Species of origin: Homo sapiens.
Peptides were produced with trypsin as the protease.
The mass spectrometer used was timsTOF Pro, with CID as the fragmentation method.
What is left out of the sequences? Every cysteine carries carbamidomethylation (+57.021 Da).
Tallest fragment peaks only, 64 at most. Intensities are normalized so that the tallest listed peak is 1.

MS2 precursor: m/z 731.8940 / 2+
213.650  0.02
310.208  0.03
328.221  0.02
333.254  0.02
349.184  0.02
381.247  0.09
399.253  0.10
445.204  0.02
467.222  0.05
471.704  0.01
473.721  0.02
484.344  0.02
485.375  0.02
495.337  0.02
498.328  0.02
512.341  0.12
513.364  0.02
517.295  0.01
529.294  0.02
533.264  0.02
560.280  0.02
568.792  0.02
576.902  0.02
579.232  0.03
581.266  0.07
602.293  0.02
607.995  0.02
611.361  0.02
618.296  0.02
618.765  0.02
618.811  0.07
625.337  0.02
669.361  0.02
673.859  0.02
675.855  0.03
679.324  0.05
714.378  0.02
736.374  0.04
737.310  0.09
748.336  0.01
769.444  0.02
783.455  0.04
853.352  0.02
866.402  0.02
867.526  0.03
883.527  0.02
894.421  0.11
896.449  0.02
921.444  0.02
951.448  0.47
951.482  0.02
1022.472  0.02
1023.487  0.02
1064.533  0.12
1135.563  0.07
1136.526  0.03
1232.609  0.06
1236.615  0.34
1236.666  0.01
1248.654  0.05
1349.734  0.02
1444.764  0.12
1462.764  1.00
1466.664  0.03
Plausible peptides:
1. LITAIGDVVNHDPV (confidence 99%)
Chemical formula: C65H107N17O21 | Monoisotopic mass: 1461.7827 Da | Bonds covered: 9 of 13 | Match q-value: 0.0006 | Species: Oryctolagus cuniculus | Measured neutral mass: 1461.773 Da | Specificity: one end was not made by the enzyme | Residues whose order the peaks leave open: D7-V8, H11-D12, P13-V14
Labelled peaks:
m/z 467.22: y4
m/z 581.27: y5
m/z 894.42: y8
m/z 951.45: y9
m/z 1064.53: y10
m/z 1135.56: y11
m/z 1236.62: y12
m/z 618.81: y12^2
m/z 328.22: b3
m/z 399.25: b4
m/z 512.34: b5
m/z 783.46: b8
m/z 1248.65: b12
m/z 310.21: b3-H2O
m/z 381.25: b4-H2O
m/z 484.34: a5